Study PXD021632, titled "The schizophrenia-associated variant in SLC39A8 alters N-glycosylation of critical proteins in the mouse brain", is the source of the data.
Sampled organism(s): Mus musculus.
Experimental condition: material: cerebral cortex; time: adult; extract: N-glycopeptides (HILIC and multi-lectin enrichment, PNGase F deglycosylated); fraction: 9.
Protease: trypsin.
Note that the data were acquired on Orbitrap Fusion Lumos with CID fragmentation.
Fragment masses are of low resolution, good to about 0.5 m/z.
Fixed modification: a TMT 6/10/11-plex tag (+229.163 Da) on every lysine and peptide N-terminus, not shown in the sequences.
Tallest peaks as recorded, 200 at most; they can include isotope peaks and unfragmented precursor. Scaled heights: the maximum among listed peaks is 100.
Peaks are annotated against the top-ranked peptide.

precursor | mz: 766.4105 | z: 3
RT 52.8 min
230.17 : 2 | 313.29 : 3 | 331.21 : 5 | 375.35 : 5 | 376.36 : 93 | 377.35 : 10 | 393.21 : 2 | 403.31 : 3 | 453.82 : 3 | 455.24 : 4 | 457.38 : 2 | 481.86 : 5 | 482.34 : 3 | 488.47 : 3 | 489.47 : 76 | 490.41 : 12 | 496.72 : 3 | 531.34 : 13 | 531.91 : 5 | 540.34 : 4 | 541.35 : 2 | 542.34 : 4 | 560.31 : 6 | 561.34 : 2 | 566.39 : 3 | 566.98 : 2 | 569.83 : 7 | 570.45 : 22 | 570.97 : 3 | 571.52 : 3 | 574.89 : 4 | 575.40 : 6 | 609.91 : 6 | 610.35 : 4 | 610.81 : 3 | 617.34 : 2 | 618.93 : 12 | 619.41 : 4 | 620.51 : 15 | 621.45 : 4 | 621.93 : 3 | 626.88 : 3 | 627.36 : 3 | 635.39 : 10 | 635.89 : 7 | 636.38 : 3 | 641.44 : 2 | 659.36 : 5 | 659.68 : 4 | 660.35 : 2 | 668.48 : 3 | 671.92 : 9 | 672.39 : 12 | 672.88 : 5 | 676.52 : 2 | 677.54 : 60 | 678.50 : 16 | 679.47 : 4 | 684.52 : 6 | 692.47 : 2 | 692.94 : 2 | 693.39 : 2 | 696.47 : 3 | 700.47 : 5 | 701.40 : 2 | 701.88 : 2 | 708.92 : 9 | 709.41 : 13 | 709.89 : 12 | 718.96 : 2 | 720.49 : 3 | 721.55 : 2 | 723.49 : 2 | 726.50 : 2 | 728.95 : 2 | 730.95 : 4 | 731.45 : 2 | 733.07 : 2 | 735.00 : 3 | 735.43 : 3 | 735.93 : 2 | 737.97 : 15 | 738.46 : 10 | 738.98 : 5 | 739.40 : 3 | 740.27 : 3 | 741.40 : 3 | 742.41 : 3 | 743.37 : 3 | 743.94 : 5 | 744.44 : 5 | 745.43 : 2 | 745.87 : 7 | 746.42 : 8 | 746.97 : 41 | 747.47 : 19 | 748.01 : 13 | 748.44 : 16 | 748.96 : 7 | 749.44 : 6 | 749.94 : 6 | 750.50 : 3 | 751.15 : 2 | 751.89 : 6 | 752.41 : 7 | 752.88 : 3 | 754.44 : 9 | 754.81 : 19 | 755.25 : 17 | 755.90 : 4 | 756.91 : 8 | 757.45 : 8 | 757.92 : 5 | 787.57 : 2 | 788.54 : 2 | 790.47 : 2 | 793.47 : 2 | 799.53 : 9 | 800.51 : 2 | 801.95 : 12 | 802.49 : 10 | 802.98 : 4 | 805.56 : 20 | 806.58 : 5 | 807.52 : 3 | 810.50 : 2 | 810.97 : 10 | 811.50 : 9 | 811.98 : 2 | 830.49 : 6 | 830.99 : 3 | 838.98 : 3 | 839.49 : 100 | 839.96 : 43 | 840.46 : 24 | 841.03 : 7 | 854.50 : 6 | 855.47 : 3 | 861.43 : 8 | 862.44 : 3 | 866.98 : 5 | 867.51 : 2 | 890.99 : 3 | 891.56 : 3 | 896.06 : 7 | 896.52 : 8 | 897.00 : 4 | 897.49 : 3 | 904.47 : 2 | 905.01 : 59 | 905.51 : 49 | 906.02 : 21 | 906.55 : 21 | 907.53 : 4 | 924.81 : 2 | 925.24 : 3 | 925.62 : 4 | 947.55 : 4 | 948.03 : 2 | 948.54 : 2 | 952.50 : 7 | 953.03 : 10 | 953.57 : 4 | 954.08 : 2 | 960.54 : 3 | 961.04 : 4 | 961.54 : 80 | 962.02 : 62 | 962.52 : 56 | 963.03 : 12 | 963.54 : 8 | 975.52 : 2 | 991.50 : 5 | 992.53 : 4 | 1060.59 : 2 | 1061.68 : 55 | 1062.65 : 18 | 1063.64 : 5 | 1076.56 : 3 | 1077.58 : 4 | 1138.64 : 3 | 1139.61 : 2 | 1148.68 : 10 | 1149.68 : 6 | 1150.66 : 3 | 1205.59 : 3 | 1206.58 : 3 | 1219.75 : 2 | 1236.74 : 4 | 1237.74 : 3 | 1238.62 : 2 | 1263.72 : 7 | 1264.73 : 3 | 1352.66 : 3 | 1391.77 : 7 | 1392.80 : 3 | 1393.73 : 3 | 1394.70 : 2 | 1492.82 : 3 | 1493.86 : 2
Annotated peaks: 839.49: b13²⁺ | 376.36: y1 | 961.54: b15²⁺ | 489.47: y2 | 677.54: y4 | 905.01: b14²⁺ | 1061.68: b7 | 746.97: b11²⁺ | 570.45: b3 | 805.56: y5 | 1062.65: b7 isotope | 678.50: y4 isotope | 737.97: b11-H2O²⁺ | 620.51: y3 | 531.34: b7²⁺ | 801.95: b12-H2O²⁺ | 490.41: y2 isotope | 618.93: y9²⁺ | 377.35: y1 isotope | 1148.68: b8 | 810.97: b12²⁺ | 799.53: b5 | 1263.72: b9 | 1391.77: b10 | 684.52: b4 | 806.58: y5 isotope | 621.45: y3 isotope | 1236.74: y9 | 1264.73: b9 isotope | 1492.82: b11 | 1392.80: b10 isotope | 1237.74: y9 isotope | 1493.86: b11 isotope | 800.51: b5 isotope | 457.38: b2
Top candidate: NLINDYVSN[Deamidated]QTQGMIK
Estimated probability: 0.85
Runners-up: NLINDYVSNQ[Deamidated]TQGMIK, 0.10
Positional isomers that this scan does not fully resolve.
Molecular formula: C94[13C]8H167N23[15N]2O32S; Monoisotopic mass: 2296.2139 Da; Mass error: -1.8 ppm; Share of listed intensity explained: 44%; Protein match: Serine protease inhibitor A3K (Serpina3k, P07759); Residues: 177-192